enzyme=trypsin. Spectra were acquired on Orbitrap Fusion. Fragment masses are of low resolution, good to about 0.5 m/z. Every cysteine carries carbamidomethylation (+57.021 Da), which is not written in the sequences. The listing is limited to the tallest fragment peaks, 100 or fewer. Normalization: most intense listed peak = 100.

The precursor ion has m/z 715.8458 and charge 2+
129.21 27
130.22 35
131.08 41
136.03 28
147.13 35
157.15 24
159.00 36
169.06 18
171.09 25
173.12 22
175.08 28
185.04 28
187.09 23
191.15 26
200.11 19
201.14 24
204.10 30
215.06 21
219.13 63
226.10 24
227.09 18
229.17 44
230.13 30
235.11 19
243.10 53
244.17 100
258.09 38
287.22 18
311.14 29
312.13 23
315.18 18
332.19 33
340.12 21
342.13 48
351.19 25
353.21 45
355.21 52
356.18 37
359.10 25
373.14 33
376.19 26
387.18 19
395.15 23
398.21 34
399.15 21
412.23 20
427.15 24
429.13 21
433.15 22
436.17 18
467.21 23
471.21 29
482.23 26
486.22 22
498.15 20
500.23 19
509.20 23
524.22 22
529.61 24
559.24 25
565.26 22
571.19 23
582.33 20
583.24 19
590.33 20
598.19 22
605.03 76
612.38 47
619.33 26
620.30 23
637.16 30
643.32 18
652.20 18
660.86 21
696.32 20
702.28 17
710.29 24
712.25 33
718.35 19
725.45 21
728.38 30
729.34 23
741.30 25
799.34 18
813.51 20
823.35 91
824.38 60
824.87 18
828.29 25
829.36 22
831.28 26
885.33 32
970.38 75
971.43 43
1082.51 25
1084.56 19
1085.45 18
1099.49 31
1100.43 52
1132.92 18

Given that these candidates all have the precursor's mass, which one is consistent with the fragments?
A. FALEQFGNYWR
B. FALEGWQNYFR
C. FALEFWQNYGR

The peptide is FALEFWQNYGR (C). Matched b and y ions by option: 7 for A, 6 for B and 11 for C.

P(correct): 99%
Ions assigned: immonium Y = 136.03 | y(1)-H2O = 157.15 | immonium W = 159.00 | y(1) = 175.08 | a(2) = 191.15 | b(2)-H2O = 201.14 | y(2)-NH3 = 215.06 | b(2) = 219.13 | b(3) = 332.19 | y(3) = 395.15 | y(6)^2 = 412.23 | a(4) = 433.15 | y(4) = 509.20 | b(5)-H2O = 590.33 | y(5) = 637.16 | y(6) = 823.35 | y(6) 13C = 824.38 | y(7) = 970.38 | y(7) 13C = 971.43 | y(8) = 1099.49